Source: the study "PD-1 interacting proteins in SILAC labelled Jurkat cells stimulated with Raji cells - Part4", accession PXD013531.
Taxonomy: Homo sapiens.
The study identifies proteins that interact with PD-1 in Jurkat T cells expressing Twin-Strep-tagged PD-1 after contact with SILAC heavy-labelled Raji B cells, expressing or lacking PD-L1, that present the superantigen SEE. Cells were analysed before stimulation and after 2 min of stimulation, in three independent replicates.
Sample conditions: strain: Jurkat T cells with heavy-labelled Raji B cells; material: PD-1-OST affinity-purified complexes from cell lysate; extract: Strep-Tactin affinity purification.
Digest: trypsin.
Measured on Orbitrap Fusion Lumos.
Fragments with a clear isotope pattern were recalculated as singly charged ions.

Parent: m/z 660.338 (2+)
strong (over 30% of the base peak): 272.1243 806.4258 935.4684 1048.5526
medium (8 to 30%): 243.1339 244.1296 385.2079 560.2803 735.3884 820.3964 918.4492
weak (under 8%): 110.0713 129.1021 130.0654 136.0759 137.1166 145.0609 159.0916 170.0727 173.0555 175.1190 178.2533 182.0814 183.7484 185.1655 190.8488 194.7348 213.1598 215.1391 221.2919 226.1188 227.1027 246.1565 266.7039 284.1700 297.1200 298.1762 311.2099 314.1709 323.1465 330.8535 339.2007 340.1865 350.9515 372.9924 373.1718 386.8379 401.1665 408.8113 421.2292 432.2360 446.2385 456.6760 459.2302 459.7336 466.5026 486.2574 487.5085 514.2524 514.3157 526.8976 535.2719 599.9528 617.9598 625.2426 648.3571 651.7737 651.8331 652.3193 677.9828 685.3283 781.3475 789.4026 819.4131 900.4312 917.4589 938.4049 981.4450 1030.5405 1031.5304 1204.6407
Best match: DGVIEASINHEK[+8.0142]
Match probability: 0.99
Not ruled out: nothing close
Mods: a heavy SILAC label on K12 | Molecular formula: C49[13C]6H90N14[15N]2O21 | Cleavages seen: 10 of 11 | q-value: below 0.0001 | Protein: 26S proteasome non-ATPase regulatory subunit 3 (PSMD3, O43242) | Organism: Homo sapiens | Observed mass: 1318.661 Da | Order not fixed by the main ion series: E11-K12
Annotation: [(110.0713, "imm(H)"), (137.1166, "y1-H2O"), (145.0609, "a2"), (173.0555, "b2"), (185.1655, "internal VI-CO"), (213.1598, "internal VI"), (215.1391, "internal IE-CO"), (243.1339, "internal IE"), (244.1296, "a3"), (272.1243, "b3"), (284.1700, "y2"), (314.1709, "internal IEA"), (385.2079, "b4"), (421.2292, "y3"), (459.2302, "y8-H2O++"), (486.2574, "a5"), (514.2524, "b5"), (535.2719, "y4"), (648.3571, "y5"), (735.3884, "y6"), (789.4026, "y7-NH3"), (806.4258, "y7"), (917.4589, "y8-H2O"), (918.4492, "y8-NH3"), (935.4684, "y8"), (1030.5405, "y9-H2O"), (1031.5304, "y9-NH3"), (1048.5526, "y9"), (1204.6407, "y11")]